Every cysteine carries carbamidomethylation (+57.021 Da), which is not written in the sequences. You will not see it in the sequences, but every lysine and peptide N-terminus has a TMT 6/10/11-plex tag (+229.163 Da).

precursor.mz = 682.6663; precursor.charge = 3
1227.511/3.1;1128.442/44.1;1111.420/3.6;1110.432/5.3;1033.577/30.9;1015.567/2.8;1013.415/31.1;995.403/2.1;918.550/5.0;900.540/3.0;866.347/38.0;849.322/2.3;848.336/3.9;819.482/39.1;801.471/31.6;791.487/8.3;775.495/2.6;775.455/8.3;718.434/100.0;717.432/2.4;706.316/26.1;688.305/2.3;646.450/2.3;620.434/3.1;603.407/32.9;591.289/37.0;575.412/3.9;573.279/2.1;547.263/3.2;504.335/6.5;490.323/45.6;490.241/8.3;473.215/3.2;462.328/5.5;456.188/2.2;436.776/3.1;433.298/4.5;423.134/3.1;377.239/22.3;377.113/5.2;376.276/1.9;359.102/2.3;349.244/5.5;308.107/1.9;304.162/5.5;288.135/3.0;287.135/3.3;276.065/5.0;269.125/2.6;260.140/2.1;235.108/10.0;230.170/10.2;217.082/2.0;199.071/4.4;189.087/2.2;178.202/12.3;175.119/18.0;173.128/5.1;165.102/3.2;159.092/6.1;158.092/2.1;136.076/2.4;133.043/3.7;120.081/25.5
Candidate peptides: {"FLLDTVDFCDTWER": "confident"}
Modified residues: only the fixed ones | Calculated mass: 2044.9767 Da | Precursor mass error: +0.2 ppm | Explained intensity: 90% | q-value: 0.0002 | Protein match: Aldo-keto reductase family 1, member C12 (Akr1c12, Q91X42) | Residues: 137-150 | Order not fixed by the main ion series: none
Annotation:
* 718.434 = b4
* 490.323 = b2
* 1128.442 = y8
* 819.482 = b5
* 866.347 = y6
* 591.289 = y4
* 603.407 = b3
* 801.471 = b5-H2O
* 1013.415 = y7
* 1033.577 = b7
* 706.316 = y5
* 120.081 = imm F
* 377.239 = b1
* 175.119 = y1
* 230.170 = tag ion
* 490.241 = y3
* 791.487 = a5
* 159.092 = imm W
* 462.328 = a2
* 349.244 = a1
* 304.162 = y2
* 1110.432 = y8-H2O
* 377.113 = CDT internal
* 918.550 = b6
* 276.065 = CD internal
* 199.071 = DT-H2O internal
* 575.412 = a3
* 848.336 = y6-H2O
* 133.043 = imm C(cam)
* 1111.420 = y8-NH3
* 287.135 = y2-NH3
* 473.215 = y3-NH3
* 423.134 = DFC internal
* 1227.511 = y9
* 900.540 = b6-H2O
* 288.135 = TW internal
* 1015.567 = b7-H2O
* 688.305 = y5-H2O
* 849.322 = y6-NH3
* 359.102 = CDT-H2O internal
* 189.087 = DT-CO internal
* 573.279 = y4-H2O
* 260.140 = TW-CO internal
* 158.092 = y1-NH3
* 995.403 = y7-H2O
* 217.082 = DT internal
* 308.107 = FC internal

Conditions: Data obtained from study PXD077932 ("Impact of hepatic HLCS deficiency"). The sample under study is from Mus musculus. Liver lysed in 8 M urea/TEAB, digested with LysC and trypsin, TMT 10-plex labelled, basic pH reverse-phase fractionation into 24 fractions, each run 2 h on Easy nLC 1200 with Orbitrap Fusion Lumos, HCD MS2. The sample was digested using trypsin. Run on Orbitrap Fusion Lumos, fragmented with HCD.